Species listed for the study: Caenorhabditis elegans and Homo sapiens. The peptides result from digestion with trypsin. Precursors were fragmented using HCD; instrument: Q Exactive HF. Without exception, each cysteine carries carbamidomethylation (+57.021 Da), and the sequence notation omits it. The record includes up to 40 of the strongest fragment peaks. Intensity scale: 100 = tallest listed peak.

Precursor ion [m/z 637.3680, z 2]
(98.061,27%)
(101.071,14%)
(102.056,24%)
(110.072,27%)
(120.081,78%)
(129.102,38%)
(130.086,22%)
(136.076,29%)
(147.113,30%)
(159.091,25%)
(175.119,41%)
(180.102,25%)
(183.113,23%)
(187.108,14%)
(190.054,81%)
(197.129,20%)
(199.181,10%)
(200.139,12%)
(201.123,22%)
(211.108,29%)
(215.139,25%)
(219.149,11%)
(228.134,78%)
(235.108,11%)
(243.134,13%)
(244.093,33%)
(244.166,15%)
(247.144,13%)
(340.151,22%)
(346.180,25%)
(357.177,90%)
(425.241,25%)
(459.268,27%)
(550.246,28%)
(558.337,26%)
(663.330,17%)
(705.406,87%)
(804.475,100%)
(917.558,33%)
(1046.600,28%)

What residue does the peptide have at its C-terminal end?
R, arginine.

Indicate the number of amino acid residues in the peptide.
A total of 11 residues.

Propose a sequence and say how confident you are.
LNEIVFVLGNR - 99%

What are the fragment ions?
804.475,y7
357.177,b3
705.406,y6
228.134,b2
120.081,imm. F
175.119,y1
244.093,internal NE
917.558,y8
211.108,b2-NH3
1046.600,y9
459.268,y4
558.337,y5
215.139,internal EI-CO
346.180,y3
102.056,imm. E
340.151,b3-NH3
247.144,internal VF
243.134,internal EI
200.139,a2
219.149,internal VF-CO